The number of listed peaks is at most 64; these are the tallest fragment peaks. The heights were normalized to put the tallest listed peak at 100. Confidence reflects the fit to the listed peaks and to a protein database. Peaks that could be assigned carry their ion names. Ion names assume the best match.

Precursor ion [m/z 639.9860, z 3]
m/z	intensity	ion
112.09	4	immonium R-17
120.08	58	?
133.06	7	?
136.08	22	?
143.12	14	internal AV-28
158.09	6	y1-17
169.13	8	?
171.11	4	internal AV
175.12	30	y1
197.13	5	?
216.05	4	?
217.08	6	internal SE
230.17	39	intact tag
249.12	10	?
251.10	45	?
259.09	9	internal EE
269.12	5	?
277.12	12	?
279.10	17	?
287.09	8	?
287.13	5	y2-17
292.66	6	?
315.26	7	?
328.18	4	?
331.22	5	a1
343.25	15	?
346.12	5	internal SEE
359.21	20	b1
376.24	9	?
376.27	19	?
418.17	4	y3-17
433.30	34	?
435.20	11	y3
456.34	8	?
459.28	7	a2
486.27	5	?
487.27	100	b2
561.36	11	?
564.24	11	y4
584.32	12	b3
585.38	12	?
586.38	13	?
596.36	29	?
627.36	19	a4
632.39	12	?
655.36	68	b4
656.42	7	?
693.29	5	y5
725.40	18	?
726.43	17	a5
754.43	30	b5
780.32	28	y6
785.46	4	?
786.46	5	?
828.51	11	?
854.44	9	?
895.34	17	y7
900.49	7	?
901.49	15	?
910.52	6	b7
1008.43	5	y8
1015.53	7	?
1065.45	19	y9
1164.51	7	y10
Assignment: [TMT6plex]-EQPAVVGLDSEEMER (99%)
Mods: a TMT 6/10/11-plex tag on the N-terminus | Elemental formula: C77[13C]4H133N20[15N]O30S | Calculated mass: 1916.9352 Da | Mass error: +0.5 ppm | Intensity explained: 52% | Bonds covered: 13 of 14 | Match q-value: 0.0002 | Protein: mRNA-decapping enzyme 1A (DCP1A, Q9NPI6) | Residues: 230-244 | Taxon: Homo sapiens

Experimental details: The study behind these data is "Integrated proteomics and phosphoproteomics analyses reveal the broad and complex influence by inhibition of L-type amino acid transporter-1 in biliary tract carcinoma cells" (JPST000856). This one is from Homo sapiens. Sample details: strain: KKU-213; material: biliary tract cancer cells; extract: whole proteome. Digestion protease: trypsin. These spectra were measured on Q Exactive.